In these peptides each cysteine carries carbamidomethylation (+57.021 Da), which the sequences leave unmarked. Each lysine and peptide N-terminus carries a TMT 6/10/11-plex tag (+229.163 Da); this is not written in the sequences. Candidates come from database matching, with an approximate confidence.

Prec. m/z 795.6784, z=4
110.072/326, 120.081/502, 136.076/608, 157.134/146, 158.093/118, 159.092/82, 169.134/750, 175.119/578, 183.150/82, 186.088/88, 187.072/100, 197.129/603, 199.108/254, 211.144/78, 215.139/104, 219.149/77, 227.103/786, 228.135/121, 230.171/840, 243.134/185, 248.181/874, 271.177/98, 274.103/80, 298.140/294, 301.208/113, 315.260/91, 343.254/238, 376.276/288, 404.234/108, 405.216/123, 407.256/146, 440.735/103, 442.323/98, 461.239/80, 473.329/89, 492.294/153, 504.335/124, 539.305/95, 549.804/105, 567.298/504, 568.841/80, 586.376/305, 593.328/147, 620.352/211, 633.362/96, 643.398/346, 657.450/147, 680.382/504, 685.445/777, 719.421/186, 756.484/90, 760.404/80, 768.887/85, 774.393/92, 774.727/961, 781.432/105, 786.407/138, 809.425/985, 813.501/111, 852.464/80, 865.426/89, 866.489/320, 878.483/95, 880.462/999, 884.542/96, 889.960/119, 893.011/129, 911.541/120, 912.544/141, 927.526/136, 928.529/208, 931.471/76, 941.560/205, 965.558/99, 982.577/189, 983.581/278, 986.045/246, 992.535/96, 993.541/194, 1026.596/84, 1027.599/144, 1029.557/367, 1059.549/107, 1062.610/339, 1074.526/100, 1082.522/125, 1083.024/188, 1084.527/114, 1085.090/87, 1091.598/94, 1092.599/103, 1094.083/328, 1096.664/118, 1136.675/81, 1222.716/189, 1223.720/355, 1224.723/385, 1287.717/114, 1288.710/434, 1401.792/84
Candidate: SSYLEAIESGEVQRLPEPVFVQGFIR (99%)
PTMs: only the fixed ones
Monoisotopic mass: 3178.6866 Da
Precursor mass error: -0.6 ppm
Intensity explained: 40%
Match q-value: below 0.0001
Neutral mass: 3178.684 Da
Residues the ladder does not order: S1-S2, G10-E11, V12-R14, P16-E17, G23-I25
Fragment ions:
* 880.46 = b6
* 809.43 = b5
* 230.17 = cleaved tag
* 136.08 = immonium Y
* 175.12 = y1
* 567.30 = b3
* 680.38 = b4
* 120.08 = immonium F
* 1288.71 = y11
* 1029.56 = y18++
* 1062.61 = y9
* 1094.08 = y19++
* 866.49 = y7
* 986.05 = y17++
* 620.35 = y5
* 993.54 = b7
* 719.42 = y6
* 492.29 = y4
* 893.01 = y15++
* 889.96 = b14++
* 158.09 = y1-NH3
* 404.23 = b2
* 1059.55 = b17++
* 781.43 = a5
* 965.56 = y8
* 271.18 = y2-NH3
* 539.31 = a3
* 1401.79 = y12
* 274.10 = internal ESG
* 852.46 = a6
Probable co-eluting peptide: IVSGVPEAIPVVGSAM[+15.9949]VELLR, charge 3, m/z 794.46; its peaks: b2 442.32, b4 586.38, b5 685.45, b7 911.54, b8 982.58

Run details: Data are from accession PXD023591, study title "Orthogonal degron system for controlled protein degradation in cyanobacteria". Sample source (organism): Synechococcus elongatus PCC 7942 = FACHB-805. Sample details: strain: PCC 7942; method: TMT labelling, nanoLC-MS/MS Q Exactive HF-X, HCD DDA; mixed conditions: uninduced, 2 h induced, 4 h induced degron system (3 replicates each). The proteins were cleaved with trypsin.